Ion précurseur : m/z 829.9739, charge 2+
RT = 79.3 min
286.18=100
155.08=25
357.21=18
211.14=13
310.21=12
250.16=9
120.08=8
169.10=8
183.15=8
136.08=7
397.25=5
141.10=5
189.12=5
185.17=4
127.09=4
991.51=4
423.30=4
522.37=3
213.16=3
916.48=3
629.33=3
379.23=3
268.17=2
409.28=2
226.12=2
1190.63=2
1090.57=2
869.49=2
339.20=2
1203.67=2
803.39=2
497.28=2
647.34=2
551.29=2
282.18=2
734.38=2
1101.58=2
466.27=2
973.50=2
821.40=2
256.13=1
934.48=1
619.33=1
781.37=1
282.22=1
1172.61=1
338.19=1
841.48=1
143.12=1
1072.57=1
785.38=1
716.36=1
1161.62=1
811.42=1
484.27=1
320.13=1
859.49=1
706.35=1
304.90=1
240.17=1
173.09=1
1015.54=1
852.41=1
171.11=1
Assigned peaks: 286.18 = y3, 155.08 = int PG, 357.21 = y4, 211.14 = int LP, 310.21 = b3, 169.10 = int AP, 183.15 = int LP-28, 136.08 = Imm-Y, 397.25 = int PLVS, 141.10 = int AP-28, 189.12 = y2, 185.17 = a2, 127.09 = int PG-28, 423.30 = b4, 522.37 = b5, 213.16 = b2, 268.17 = y3-18, 226.12 = int APG, 339.20 = y4-18, 1203.67 = b12, 647.34 = int PLVSSY, 282.22 = a3, 841.48 = b8-18, 484.27 = int PLVSS, 859.49 = b8, 1015.54 = b10-18, 171.11 = y2-18
Proposed sequence: VLPLVSSYSSLGVAPGL
Chance of being right: 98%
Modifications: none | Molecular formula: C77H127N17O23 | Theoretical neutral mass: 1657.9291 Da | Backbone bonds with an ion: 9 of 16 | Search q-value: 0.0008 | Order taken from the database: V1-L2, S6-Y8, S9-G12, G16-L17

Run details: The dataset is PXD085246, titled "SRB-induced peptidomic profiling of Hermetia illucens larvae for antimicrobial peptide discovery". The sample was sourced from Hermetia illucens. The study looks for antimicrobial peptides that black soldier fly larvae make when challenged with the sulfate-reducing bacterium Desulfovibrio vulgaris. Fifth-instar larvae injected with D. vulgaris were compared with untreated control larvae by peptidomics, and upregulated peptides were screened as antimicrobial candidates. No protease step here; the peptides were measured undigested. Mass spectrometer: Q Exactive HF-X. Fragmentation method: HCD.